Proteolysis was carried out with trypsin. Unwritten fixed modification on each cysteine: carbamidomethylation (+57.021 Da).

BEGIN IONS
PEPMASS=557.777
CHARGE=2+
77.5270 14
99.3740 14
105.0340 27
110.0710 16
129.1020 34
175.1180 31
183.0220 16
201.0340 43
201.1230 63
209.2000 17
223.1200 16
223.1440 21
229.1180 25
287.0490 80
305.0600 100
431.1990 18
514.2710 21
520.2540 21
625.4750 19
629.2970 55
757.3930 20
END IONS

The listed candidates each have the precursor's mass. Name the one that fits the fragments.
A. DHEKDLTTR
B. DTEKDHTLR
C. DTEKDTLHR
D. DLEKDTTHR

D.

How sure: 99%
Fragment annotation: y1 +R (175.1180) | y4 +TTH (514.2710) | y5 +D (629.2970) | y6 +K (757.3930) | b2 +DL (229.1180) | a2 (201.1230) | immonium H (110.0710)